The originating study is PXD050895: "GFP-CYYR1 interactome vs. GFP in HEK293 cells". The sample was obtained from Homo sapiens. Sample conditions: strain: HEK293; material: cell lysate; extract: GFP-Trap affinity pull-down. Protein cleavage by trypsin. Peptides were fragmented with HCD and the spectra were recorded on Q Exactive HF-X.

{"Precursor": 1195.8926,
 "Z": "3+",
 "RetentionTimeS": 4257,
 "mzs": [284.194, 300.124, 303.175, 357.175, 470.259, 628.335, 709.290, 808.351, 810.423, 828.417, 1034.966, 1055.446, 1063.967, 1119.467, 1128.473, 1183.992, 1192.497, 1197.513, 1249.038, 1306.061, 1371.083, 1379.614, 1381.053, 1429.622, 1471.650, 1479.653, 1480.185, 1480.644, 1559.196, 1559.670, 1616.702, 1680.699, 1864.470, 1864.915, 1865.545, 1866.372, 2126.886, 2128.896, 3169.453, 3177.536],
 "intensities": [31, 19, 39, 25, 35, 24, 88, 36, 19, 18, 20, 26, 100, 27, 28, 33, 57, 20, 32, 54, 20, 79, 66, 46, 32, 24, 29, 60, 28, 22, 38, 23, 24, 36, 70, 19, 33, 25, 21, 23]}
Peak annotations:
ion	m/z
y2 +QR	303.175
y6	709.290
y7 +V	808.351
y18	2126.886
y18^2	1063.967
y19^2 +E	1128.473
y20^2 +Q	1192.497
y21^2 +I	1249.038
y22^2 +N	1306.061
y23^2 +F	1379.614
y25^2 +TV	1479.653
b3 +LLG	284.194
b5 +AD	470.259
b7 +SA	628.335
y18-17^2	1055.446
y19-18^2	1119.467
y20-17^2	1183.992
y23-17^2	1371.083
b9-18	810.423
int LGAD	357.175
Proposed sequence: LLGADSATVFNIQEPEEETANQEYKVSSCEQR, probability 90%
Precursor mass error: -0.5 ppm; Intensity explained: 56%; Organism: Homo sapiens; Neutral mass: 3584.656 Da; Order not fixed by the main ion series: L1-G3, A4-D5, S6-A7, T8-V9, P15-K25, S27-E30, Q31-R32